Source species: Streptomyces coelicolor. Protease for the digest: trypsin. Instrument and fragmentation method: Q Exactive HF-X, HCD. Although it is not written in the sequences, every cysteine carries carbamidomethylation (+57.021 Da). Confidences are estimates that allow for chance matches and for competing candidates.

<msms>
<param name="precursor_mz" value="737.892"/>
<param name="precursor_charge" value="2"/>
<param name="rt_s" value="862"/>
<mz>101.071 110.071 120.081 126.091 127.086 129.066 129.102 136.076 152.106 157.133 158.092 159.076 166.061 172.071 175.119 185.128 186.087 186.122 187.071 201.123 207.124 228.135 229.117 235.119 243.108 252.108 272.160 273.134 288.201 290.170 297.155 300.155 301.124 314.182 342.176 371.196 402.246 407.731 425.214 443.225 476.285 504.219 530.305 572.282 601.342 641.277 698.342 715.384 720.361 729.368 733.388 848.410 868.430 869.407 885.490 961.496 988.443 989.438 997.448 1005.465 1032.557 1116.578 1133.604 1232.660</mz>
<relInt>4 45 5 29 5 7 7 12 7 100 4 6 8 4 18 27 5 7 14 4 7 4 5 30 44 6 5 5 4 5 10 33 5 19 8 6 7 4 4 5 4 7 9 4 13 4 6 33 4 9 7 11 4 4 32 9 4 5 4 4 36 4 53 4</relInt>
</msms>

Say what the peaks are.
175.12 (y(1)), 288.20 (y(2)), 402.25 (y(3)), 530.31 (y(4)), 601.34 (y(5)), 715.38 (y(6)), 885.49 (y(7)), 1032.56 (y(8)), 1133.60 (y(9)), 129.07 (b(2)), 243.11 (b(3)), 342.18 (b(4)), 443.23 (b(5)), 158.09 (y(1)-NH3), 1116.58 (y(9)-NH3), 425.21 (b(5)-H2O), 572.28 (b(6)-H2O), 101.07 (a(2)), 314.18 (a(4)), 120.08 (F immonium), 126.09 (K(ac)-NH3 immonium)

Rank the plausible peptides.
AGNVTFK(ac)NAQNLR
Est. probability: 99%